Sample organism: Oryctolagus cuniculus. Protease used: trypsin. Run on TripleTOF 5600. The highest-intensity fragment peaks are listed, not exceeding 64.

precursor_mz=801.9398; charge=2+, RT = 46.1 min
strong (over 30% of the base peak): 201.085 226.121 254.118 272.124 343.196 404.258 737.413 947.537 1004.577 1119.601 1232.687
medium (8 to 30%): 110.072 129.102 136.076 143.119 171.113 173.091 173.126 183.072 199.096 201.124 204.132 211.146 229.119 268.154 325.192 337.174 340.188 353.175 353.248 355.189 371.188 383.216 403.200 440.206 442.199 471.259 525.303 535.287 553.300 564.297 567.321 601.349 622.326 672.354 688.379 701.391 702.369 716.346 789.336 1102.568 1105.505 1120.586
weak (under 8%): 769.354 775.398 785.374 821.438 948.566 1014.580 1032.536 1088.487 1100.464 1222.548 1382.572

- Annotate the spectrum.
  272.124 b3 | 1232.687 y12 | 201.085 b2 | 1119.601 y11 | 1004.577 y10 | 737.413 y7 | 254.118 b3-H2O | 343.196 a4 | 404.258 y4 | 567.321 y5 | 129.102 y1-H2O | 143.119 int. AV-CO | 353.175 b4-H2O | 201.124 int. SL | 173.091 a2 | 204.132 y2 | 136.076 immonium Y | 171.113 int. AV | 371.188 b4 | 229.119 int. LD | 1102.568 y11-NH3

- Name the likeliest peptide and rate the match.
  EAAVLDGPLGLYSLGK, 99%

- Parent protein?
  CUB domain-containing protein (LOC103351441, A0A5F9C668), residues 479 to 494.